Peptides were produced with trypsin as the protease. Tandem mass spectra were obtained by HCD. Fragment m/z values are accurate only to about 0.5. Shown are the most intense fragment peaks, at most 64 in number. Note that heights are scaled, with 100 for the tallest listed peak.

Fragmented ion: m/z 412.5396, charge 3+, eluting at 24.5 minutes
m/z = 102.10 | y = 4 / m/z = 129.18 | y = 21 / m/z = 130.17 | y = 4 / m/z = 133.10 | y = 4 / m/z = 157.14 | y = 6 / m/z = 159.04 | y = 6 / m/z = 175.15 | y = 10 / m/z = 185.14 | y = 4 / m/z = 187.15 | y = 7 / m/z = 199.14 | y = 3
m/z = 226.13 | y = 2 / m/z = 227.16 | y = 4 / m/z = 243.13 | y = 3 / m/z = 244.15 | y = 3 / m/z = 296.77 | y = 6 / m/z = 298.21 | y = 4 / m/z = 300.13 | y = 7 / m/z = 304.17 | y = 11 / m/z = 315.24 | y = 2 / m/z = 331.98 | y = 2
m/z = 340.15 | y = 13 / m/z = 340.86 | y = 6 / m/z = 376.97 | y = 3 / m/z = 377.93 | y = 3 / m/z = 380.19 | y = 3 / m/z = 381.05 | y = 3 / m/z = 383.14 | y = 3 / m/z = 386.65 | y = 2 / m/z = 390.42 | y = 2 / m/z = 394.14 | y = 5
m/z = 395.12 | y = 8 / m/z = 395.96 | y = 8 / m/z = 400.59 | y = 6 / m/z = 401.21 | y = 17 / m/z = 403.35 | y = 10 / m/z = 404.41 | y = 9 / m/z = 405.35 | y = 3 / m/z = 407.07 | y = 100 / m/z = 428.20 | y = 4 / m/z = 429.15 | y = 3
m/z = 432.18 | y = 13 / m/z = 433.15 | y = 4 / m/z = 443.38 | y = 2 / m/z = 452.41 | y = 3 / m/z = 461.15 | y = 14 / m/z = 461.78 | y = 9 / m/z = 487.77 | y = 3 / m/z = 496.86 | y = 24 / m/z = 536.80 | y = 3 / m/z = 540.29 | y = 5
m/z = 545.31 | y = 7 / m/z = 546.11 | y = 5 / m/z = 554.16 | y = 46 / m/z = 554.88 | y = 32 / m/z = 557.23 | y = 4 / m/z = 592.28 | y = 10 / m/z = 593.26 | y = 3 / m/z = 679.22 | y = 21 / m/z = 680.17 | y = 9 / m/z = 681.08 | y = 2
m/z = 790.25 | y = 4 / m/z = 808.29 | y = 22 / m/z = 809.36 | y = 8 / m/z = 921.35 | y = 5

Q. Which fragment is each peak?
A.
m/z 175.15: y1+ +R
m/z 304.17: y2+ +E
m/z 432.18: y3+ +K
m/z 592.28: y4+ +C(cam)
m/z 679.22: y5+ +S
m/z 340.15: y5++
m/z 808.29: y6+ +E
m/z 921.35: y7+ +L
m/z 461.15: y7++
m/z 496.86: y8++ +A
m/z 554.16: y9++ +D
m/z 315.24: b3+ +KDA
m/z 428.20: b4+ +L
m/z 557.23: b5+ +E
m/z 226.13: b2-H2O+
m/z 433.15: y3+ M+1
m/z 593.26: y4+ M+1
m/z 680.17: y5+ M+1
m/z 809.36: y6+ M+1

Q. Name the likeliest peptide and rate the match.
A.
1) KDALESC(cam)KER - 99%

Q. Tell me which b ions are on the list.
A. b3, b4 and b5.